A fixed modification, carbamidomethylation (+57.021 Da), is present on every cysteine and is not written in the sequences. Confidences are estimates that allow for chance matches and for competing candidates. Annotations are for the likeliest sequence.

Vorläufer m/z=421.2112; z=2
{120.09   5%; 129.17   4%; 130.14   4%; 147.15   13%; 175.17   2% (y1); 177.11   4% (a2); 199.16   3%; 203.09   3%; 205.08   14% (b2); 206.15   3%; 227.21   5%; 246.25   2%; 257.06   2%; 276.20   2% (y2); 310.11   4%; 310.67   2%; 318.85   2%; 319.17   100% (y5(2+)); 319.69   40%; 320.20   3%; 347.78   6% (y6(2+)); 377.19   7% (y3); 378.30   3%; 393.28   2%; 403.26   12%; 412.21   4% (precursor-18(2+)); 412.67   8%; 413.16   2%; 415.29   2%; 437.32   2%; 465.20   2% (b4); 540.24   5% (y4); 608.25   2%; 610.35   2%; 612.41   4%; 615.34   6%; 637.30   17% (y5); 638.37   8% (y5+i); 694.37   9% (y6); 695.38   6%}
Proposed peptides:
#1 FGPYTTR (high)
Modifications: none
Chemical formula: C39H56N10O11
Calculated mass: 840.4130 Da
Error: -6.1 ppm
Cleavages seen: 6 of 6
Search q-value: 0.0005
Precursor neutral mass: 840.408 Da
Residues the ladder does not order: none

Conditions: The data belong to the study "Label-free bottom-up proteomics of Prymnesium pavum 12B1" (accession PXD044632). The sample was sourced from Prymnesium parvum. Experimental condition: strain: 12B1; material: lyophilized cell pellet; extract: tryptic peptides (urea/SDS lysate). Enzymatic digestion was performed using trypsin. Mass spectrometer Orbitrap Fusion, fragmentation CID. Fragments were measured at unit resolution, so match them within 0.5 m/z.